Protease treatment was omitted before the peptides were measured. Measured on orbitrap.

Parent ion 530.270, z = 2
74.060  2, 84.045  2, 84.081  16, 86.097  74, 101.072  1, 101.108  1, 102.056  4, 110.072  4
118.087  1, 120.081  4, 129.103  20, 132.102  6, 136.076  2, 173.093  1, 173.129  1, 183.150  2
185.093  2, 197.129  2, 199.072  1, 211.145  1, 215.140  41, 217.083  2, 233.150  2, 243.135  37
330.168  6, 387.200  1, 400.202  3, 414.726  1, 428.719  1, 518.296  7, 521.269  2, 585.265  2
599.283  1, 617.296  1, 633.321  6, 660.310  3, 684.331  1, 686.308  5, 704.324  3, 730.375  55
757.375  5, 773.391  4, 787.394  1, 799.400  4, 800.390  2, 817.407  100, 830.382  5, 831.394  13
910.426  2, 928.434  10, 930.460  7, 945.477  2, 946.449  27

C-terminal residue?
It is leucine or isoleucine (L/I).

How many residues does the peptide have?
Number of residues: 9.

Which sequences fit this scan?
IESPDRETI
Match probability: 99%

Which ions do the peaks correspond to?
817.407 [y7] | 86.097 [imm(L/I)] | 730.375 [y6] | 215.140 [a2] | 243.135 [b2] | 946.449 [y8] | 928.434 [b8] | 518.296 [y4] | 330.168 [b3] | 633.321 [y5] | 132.102 [y1] | 799.400 [y7-H2O] | 102.056 [imm(E)] | 400.202 [y7-H2O++] | 521.269 [precursor-H2O++] | 217.083 [internal ES] | 84.045 [imm(E-H2O)] | 74.060 [imm(T)] | 233.150 [y2] | 185.093 [internal SP] | 910.426 [b8-H2O] | 199.072 [internal ES-H2O] | 387.200 [internal RET] | 599.283 [internal PDRET]

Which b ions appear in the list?
b2, b3 and b8.

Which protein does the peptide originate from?
Neuron navigator 1 (NAV1, Q8NEY1), residues 1860 to 1868.